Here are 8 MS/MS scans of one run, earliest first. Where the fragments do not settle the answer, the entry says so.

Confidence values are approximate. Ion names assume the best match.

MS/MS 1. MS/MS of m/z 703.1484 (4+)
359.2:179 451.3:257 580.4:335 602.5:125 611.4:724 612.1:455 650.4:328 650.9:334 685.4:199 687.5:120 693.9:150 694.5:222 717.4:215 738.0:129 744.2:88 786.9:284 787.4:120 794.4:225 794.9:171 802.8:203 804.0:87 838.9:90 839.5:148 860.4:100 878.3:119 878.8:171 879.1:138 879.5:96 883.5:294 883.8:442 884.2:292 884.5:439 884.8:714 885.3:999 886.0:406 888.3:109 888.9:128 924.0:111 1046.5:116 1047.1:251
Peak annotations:
451.3,y1 +K[TMTpro]
580.4,y2 +E
717.4,y3 +H
359.2,y3++
611.4,b7++
838.9,b12++
888.9,b13++ +V
924.0,b14++ +A
786.9,b19+++
602.5,y9++ or b7-H2O++
794.4,y13++ or b11-H2O++
1046.5,b17++ or y15++
Candidates, best first:
* [TMTpro]-VGAEGAK[TMTpro]PTGEAVASGTHEK[TMTpro] at M+1 (0.90)
Monoisotopic mass: 2807.5599 Da | Bond coverage: 7 of 19 | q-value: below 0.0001

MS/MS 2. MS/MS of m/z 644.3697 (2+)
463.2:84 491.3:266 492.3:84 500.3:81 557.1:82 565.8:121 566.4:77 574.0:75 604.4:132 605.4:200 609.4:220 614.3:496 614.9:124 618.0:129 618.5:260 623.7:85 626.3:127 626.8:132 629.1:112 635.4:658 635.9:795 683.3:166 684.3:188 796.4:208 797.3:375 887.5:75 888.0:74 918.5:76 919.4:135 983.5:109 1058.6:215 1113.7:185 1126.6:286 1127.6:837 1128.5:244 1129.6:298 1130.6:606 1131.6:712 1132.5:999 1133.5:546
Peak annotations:
683.3,y6
796.4,y7 +I
491.3,b1 +[TMTpro]-W
604.4,b2 +I
918.5,b5 +SVQ
463.2,a1
492.3,b1 isotope
Candidates, best first:
* [TMTpro]-WISVQHGR at M+1 (0.55)
* something else (0.45)

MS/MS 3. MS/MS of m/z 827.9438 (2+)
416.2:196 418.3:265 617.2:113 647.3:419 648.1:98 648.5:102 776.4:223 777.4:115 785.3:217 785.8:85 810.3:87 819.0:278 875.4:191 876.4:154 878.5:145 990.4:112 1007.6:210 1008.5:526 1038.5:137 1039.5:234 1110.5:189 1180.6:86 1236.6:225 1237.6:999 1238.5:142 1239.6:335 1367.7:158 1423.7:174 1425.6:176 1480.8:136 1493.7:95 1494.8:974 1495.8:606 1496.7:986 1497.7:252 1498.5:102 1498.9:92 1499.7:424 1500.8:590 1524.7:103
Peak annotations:
416.2,y3 +QLR
878.5,y7
1007.6,y8 +E
1236.6,y11 +GGD
418.3,b1 +[TMTpro]-L
647.3,b4 +GGD
776.4,b5 +E
875.4,b6 +V
1038.5,b7 +Y
990.4,y8-NH3
648.1,b4 isotope
777.4,b5 isotope
Candidates, best first:
* [TMTpro]-LGGDEVYAEQLR at M+1 (0.98)
Monoisotopic mass: 1652.8694 Da | Bond coverage: 6 of 11 | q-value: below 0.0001

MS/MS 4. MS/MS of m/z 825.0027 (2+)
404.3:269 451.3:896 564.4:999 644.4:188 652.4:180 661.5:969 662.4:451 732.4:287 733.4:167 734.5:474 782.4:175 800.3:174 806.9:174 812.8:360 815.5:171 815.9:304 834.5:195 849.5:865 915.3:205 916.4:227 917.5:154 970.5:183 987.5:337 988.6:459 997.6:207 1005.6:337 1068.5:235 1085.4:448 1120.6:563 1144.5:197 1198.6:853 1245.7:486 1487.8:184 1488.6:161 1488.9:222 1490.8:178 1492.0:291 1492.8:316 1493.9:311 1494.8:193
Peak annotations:
451.3,y1 +K[TMTpro]
564.4,y2 +I
661.5,y3 +P
732.4,y4 +A
404.3,b1 +[TMTpro]-V
652.4,b3 +TF
916.4,b5 +YT
987.5,b6 +A
644.4,y3-NH3
815.9,p-H2O++
662.4,y3 isotope
733.4,y4 isotope
917.5,b5 isotope
Candidates, best first:
* [TMTpro]-VTFYTAPIK[TMTpro] at M+1 (0.99)
Monoisotopic mass: 1646.9893 Da | Bond coverage: 6 of 8 | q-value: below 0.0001

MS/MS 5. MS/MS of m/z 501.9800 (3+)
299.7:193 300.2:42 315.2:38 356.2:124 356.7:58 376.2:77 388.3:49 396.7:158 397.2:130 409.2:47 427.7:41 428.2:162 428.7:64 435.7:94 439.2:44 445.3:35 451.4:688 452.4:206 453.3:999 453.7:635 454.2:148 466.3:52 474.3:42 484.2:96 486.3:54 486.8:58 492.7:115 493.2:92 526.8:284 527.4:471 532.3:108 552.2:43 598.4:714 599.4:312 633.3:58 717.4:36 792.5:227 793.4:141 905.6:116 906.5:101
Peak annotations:
451.4,y1 +K[TMTpro]
598.4,y2 +F
299.7,y2++
356.2,y3++ +L
486.3,y5++ +PY
532.3,b3 +[TMTpro]-VGA
315.2,b4++ +P
792.5,b5 +Y
396.7,b5++
905.6,b6 +L
453.3,b6++
526.8,b7++ +F
376.2,a1
452.4,y1 isotope
599.4,y2 isotope
793.4,b5 isotope
Candidates, best first:
* [TMTpro]-VGAPYLFK[TMTpro] at M+1 (0.98)
Monoisotopic mass: 1501.9154 Da | Bond coverage: 5 of 7 | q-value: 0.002

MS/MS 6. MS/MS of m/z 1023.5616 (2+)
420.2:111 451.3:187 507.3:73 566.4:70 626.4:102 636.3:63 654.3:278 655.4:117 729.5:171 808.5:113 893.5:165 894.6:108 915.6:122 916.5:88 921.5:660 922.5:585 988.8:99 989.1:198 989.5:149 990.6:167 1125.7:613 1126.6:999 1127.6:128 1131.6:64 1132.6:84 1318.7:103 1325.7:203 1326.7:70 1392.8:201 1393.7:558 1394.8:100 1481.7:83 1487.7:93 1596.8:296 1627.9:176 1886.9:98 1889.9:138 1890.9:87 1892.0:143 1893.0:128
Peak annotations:
451.3,y1 +K[TMTpro]
566.4,y2 +N[Deamidated]
729.5,y3 +Y
915.6,y4 +W
1125.7,y6 +PL
1392.8,y9 +PGI
420.2,b1 +[TMTpro]-D
507.3,b2 +S
654.3,b3 +F
808.5,b5 +PG
921.5,b6 +I
1131.6,b8 +PL
636.3,b3-H2O
626.4,a3
893.5,a6
990.6,a7
655.4,b3 isotope
916.5,y4 isotope
Candidates, best first:
* [TMTpro]-DSFPGIPLWYN[Deamidated]K[TMTpro] (0.90)
Monoisotopic mass: 2045.1119 Da | Precursor mass error: -1.6 ppm | Bond coverage: 9 of 11 | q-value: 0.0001

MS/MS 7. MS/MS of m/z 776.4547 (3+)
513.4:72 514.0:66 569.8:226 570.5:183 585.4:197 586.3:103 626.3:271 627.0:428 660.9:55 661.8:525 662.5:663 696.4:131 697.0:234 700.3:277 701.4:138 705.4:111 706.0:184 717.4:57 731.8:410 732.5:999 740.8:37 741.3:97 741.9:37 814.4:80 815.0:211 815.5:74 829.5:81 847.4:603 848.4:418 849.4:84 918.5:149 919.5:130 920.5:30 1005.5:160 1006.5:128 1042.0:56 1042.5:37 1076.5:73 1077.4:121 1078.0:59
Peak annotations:
585.4,y5
700.3,y6 +D
847.4,y7 +F
918.5,y8 +A
1005.5,y9 +S
1076.5,y10 +A
829.5,b6
513.4,b8++ +PV
626.3,b10++ +LL
661.8,b11++ +A
705.4,b12++ +S
815.0,b14++ +AF
1042.0,b18++
1077.4,b19++ +A
696.4,b12-H2O++
731.8,b13-H2O++
848.4,y7 isotope
1006.5,y9 isotope
Candidates, best first:
* [TMTpro]-ATALPAPVLLASAFDPELAR (0.90)
Monoisotopic mass: 2326.3221 Da | Precursor mass error: +8.6 ppm | Bond coverage: 10 of 19 | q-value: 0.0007

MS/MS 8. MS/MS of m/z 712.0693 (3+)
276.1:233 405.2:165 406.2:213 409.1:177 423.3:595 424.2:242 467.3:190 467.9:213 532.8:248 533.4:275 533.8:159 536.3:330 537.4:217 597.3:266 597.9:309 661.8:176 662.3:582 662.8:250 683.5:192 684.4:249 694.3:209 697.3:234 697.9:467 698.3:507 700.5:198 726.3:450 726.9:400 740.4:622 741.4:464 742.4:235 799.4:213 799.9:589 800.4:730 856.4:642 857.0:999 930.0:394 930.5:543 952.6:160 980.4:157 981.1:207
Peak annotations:
276.1,y2 +TR
423.3,y3 +F
536.3,y4 +L
683.5,y5 +F
740.4,y6 +G
597.3,b8++
662.3,b9++ +E
697.9,b10++ +A
726.3,b11++ +G
799.9,b12++ +F
856.4,b13++ +L
930.0,b14++ +F
980.4,b15++ +T
405.2,y3-H2O
533.4,b2-H2O
406.2,y3-NH3 or y7++
Candidates, best first:
* [TMTpro]-FVLTSVLEEAGFLFTR at M+1 (0.90)
Monoisotopic mass: 2132.1842 Da | Bond coverage: 8 of 15 | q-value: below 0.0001

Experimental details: Organism: Streptomyces formicae. Sample conditions: material: whole-cell biomass; medium: SFM agar; time: 5 days growth. Digestion enzyme: trypsin. Instrument: Orbitrap Eclipse (fragmentation by CID). MS2 resolution: low (0.5 m/z tolerance).